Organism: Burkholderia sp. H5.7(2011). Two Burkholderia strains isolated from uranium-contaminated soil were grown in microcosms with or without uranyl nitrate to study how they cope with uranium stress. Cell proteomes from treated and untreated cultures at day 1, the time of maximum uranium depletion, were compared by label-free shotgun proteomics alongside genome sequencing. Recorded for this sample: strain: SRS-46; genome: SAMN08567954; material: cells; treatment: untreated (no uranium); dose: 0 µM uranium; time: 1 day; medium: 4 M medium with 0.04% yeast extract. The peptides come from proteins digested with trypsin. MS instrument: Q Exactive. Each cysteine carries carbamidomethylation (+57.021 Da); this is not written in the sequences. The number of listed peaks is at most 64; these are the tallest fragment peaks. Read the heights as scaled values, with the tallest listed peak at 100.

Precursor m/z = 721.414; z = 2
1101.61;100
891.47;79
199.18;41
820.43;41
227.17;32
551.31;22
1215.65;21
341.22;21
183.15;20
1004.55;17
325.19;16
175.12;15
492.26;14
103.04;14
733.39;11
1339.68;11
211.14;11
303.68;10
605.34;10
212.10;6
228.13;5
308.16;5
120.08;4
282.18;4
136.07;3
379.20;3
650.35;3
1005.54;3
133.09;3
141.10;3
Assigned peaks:
175.12	y(1) +R
492.26	y(4) +SVM
605.34	y(5) +L
733.39	y(6) +Q
820.43	y(7) +S
891.47	y(8) +A
1004.55	y(9) +I
1101.61	y(10) +P
551.31	y(10)++
1215.65	y(11) +N
227.17	b(2) +LL
341.22	b(3) +N
199.18	a(2)
183.15	PI-CO internal
211.14	PI internal
212.10	NP internal
228.13	LN internal
282.18	PIA internal
325.19	LNP internal
Candidate: LLNPIASQLSVMR - confident
Modifications: none | Calculated mass: 1440.8123 Da | Bond coverage: 9 of 12